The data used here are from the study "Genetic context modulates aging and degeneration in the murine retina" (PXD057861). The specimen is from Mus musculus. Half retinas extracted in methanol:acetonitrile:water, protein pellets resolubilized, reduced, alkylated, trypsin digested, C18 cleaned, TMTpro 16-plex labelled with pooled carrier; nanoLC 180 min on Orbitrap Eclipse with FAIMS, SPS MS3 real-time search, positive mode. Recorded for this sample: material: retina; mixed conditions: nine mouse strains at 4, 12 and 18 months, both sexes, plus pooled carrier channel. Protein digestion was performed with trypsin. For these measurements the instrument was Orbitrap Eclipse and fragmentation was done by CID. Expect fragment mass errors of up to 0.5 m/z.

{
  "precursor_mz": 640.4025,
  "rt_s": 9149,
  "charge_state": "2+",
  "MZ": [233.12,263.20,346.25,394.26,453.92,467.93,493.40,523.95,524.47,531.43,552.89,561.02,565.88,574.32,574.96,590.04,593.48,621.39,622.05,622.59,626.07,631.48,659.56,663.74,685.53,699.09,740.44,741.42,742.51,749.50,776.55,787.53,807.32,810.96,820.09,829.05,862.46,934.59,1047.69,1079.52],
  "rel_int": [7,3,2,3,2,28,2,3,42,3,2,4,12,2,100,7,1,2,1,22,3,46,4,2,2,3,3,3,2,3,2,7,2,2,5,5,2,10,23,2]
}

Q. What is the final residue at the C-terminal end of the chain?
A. L/I, that is, leucine or isoleucine.

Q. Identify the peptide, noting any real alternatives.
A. [TMTpro]-LIQQFLTL
Posterior probability: 0.99

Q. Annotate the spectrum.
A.
- 1047.69: b(6)+
- 934.59: b(5)+
- 787.53: b(4)+
- 233.12: y(2)+
- 659.56: b(3)+
- 531.43: b(2)+
- 749.50: y(6)+
- 493.40: y(4)+
- 346.25: y(3)+

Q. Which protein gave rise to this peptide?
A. Phosphatidate cytidylyltransferase 2 (Cds2, Q99L43), residues 408 to 415.

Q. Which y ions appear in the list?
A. y2, y3, y4 and y6.